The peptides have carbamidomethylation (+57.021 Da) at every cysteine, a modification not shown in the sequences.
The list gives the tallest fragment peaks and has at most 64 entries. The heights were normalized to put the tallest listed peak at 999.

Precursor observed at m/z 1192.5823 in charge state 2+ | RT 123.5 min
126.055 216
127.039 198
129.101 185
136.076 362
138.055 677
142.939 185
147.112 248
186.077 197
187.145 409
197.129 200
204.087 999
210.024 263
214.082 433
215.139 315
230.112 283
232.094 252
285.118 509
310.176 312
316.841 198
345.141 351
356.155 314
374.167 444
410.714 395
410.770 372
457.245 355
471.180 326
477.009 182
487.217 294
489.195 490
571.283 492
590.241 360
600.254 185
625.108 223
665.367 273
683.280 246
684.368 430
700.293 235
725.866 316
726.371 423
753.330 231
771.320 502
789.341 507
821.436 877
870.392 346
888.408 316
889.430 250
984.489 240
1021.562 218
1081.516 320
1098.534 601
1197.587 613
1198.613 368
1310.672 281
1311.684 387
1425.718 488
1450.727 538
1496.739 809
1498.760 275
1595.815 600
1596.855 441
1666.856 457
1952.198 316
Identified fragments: 147.112 [y(1)] | 310.176 [y(2)] | 457.245 [y(3)] | 571.283 [y(4)] | 684.368 [y(5)] | 821.436 [y(6)] | 984.489 [y(7)] | 1098.534 [y(8)] | 1197.587 [y(9)] | 1310.672 [y(10)] | 1425.718 [y(11)] | 1496.739 [y(12)] | 1595.815 [y(13)] | 1666.856 [y(14)] | 232.094 [b(3)] | 374.167 [b(5)] | 489.195 [b(6)] | 590.241 [b(7)] | 789.341 [b(9)] | 888.408 [b(10)] | 129.101 [y(1)-H2O] | 1081.516 [y(8)-NH3] | 214.082 [b(3)-H2O] | 285.118 [b(4)-H2O] | 356.155 [b(5)-H2O] | 471.180 [b(6)-H2O] | 700.293 [b(8)-H2O] | 771.320 [b(9)-H2O] | 870.392 [b(10)-H2O] | 230.112 [internal TQ] | 345.141 [internal DTQ] | 136.076 [immonium Y] | 1311.684 [y(10) isotope]
Interpretation: SGSAADTQAVADIVNYHLNFYK (99%)
Modifications: none | Elemental formula: C106H158N28O35 | Error: +2.4 ppm | Cleavages seen: 18 of 21 | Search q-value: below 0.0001 | Protein match: Proteasome subunit beta (DPMN_124195, A0A9D4GT30) | Location: 80-101 | Neutral mass: 2383.150 Da

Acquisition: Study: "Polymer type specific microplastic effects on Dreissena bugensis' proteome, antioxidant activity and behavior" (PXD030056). The analysed material came from Dreissena rostriformis bugensis. The sample: material: digestive gland. Cleaved with trypsin. Spectrometer: Q Exactive HF-X.